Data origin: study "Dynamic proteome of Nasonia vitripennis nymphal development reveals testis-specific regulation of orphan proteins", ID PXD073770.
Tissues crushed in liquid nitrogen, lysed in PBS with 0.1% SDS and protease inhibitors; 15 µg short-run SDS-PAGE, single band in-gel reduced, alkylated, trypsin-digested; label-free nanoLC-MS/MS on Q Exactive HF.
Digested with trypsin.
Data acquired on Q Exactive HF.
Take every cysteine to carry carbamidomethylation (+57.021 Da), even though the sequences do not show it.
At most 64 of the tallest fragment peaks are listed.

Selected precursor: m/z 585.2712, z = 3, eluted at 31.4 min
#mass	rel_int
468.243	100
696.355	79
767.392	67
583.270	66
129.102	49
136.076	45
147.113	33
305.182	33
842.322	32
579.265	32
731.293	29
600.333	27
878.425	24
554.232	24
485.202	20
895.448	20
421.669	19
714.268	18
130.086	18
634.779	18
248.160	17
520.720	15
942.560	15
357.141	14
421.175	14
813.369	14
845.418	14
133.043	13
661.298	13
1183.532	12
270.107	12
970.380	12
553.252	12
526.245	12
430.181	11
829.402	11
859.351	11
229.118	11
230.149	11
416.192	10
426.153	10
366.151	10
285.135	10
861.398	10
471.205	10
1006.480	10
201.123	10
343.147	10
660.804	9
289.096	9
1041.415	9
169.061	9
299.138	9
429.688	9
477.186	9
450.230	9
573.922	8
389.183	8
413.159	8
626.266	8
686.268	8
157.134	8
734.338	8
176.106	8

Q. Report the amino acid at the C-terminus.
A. Lysine, i.e. K.

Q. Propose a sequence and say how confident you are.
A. QGTFHCQQALDYGTK, probability 99%

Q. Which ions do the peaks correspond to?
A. 147.113 = y1 | 248.160 = y2 | 305.182 = y3 | 468.243 = y4 | 583.270 = y5 | 696.355 = y6 | 767.392 = y7 | 895.448 = y8 | 1183.532 = y10 | 660.804 = y11(2+) | 734.338 = y12(2+) | 813.369 = y14(2+) | 731.293 = b6 | 366.151 = b6(2+) | 859.351 = b7 | 430.181 = b7(2+) | 129.102 = y1-18 | 130.086 = y1-17 | 230.149 = y2-18 | 450.230 = y4-18 | 878.425 = y8-17 | 1006.480 = y9-17 | 169.061 = b2-17 | 270.107 = b3-17 | 416.192 = b4-18 | 553.252 = b5-18 | 554.232 = b5-17 | 714.268 = b6-17 | 357.141 = b6-18(2+) | 842.322 = b7-17 | 421.175 = b7-18(2+) | 421.669 = b7-17(2+) | 970.380 = b8-17 | 485.202 = b8-18(2+) | 1041.415 = b9-17 | 520.720 = b9-18(2+) | 634.779 = b11-18(2+) | 579.265 = precursor-18(3+) | 201.123 = LD-28 internal | 229.118 = LD internal | 285.135 = FH internal | 289.096 = CQ internal | 426.153 = HCQ internal | 133.043 = imm(C(cam)) | 136.076 = imm(Y)